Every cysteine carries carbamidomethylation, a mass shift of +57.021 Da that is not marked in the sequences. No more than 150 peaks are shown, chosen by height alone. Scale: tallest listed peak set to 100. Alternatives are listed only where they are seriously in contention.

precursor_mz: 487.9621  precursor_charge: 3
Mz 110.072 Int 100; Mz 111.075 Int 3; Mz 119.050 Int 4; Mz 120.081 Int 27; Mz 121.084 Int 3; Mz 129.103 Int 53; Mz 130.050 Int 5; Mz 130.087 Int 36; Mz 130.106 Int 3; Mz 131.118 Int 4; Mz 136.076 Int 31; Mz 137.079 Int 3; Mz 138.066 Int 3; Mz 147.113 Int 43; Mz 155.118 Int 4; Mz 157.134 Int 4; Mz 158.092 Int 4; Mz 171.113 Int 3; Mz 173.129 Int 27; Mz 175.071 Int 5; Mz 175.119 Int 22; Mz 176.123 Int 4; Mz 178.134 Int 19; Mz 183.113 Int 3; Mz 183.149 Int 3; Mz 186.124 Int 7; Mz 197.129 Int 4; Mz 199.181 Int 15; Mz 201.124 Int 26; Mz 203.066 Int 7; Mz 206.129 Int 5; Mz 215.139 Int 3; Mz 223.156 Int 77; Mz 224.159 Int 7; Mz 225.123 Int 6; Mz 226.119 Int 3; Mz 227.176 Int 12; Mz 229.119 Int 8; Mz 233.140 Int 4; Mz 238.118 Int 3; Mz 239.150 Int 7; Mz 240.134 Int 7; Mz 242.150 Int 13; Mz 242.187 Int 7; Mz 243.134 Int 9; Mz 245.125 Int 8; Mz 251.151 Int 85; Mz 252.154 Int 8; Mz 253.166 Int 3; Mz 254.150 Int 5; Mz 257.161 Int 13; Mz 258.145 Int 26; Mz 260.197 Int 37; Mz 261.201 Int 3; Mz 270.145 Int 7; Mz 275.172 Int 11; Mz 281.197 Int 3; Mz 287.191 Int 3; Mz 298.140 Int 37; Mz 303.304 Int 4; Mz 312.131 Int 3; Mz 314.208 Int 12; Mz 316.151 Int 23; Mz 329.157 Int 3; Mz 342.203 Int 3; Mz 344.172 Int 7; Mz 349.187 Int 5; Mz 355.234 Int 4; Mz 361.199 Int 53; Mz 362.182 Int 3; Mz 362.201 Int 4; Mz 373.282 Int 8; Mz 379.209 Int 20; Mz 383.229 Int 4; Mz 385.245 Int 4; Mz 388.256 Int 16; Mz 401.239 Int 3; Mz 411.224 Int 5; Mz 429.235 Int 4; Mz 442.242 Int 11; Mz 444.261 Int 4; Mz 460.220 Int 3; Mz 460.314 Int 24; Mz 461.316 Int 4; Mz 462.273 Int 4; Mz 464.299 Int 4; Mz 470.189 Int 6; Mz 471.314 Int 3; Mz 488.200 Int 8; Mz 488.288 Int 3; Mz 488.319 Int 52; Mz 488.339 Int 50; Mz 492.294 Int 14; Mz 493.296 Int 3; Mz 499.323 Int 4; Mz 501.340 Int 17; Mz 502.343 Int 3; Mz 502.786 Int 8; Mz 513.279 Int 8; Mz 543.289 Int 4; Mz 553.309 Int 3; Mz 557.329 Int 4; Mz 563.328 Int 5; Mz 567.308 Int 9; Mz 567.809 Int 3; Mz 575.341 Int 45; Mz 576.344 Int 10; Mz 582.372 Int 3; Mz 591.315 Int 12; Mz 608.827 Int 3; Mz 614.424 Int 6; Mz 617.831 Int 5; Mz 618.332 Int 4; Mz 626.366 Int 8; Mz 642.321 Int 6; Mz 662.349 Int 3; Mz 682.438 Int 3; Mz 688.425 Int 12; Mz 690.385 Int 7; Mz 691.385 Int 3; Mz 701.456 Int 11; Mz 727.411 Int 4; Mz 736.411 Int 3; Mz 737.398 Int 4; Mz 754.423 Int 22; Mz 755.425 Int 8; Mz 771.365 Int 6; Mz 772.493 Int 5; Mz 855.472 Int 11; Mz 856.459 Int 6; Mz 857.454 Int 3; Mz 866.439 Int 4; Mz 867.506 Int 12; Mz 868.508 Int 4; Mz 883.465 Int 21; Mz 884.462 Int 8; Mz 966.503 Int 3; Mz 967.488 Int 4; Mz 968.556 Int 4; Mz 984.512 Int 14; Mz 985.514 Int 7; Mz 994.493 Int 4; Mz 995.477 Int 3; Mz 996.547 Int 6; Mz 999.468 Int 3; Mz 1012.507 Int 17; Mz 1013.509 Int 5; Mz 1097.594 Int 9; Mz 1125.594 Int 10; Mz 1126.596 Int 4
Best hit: YGKLEVASLLLQK
Confidence: 0.99
Close rivals: none
Modified residues: none
Calculated mass: 1460.8603 Da
Mass error: +2.9 ppm
Explained intensity: 19%
Bonds covered: 10 of 12
Protein: Ankyrin-3 (Ank3, G5E8K5)
Residues: 558-570
Taxon: Mus musculus
Residues the ladder does not order: Y1-K3
Assignments: y1-H2O = 129.103; y1-NH3 = 130.087; y1-H2O iso1 = 130.106; imm Y = 136.076; imm Y iso1 = 137.079; y1 = 147.113; y2-H2O = 257.161; y2-NH3 = 258.145; y2 = 275.172; b3 = 349.187; y3 = 388.256; b4-H2O = 444.261; b4 = 462.273; y9-NH3 2+ = 492.294; y4 = 501.340; y4 iso1 = 502.343; b5 = 591.315; y5 = 614.424; b6 = 690.385; b6 iso1 = 691.385; y6 = 701.456; y7 = 772.493

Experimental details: Organism(s): Mus musculus. Experimental condition: strain: C57BL/6J; material: isolated lung alveolar type 2 cells; genotype: wild type (WT/CreERT). Proteolysis: trypsin. Note that the data were acquired on Q Exactive HF with HCD fragmentation.